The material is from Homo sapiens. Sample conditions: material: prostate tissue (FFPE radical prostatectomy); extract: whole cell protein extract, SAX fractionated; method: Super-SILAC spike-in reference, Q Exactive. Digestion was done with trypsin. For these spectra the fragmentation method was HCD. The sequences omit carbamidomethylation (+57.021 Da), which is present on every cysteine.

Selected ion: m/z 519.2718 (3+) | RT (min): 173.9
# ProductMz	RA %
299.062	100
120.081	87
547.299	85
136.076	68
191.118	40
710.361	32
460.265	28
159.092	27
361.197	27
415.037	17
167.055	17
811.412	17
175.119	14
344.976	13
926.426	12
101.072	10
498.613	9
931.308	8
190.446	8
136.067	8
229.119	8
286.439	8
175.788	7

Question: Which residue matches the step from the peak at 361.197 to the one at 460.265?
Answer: The difference is 99.068, which corresponds to valine (V), residue mass 99.068.

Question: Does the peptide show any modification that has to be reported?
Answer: Negative.

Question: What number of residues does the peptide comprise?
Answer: Residue count: 13.

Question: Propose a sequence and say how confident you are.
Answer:
1) AFQGLLDTYSVWR | confident, 99%

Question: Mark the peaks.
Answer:
ion	m/z
y1	175.119
y2	361.197
y3	460.265
y4	547.299
y5	710.361
y6	811.412
y7	926.426
a2	191.118
internal LD	229.119
Imm-Q	101.072
Imm-F	120.081
Imm-Y	136.076
Imm-W	159.092

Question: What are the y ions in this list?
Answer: y1, y2, y3, y4, y5, y6 and y7.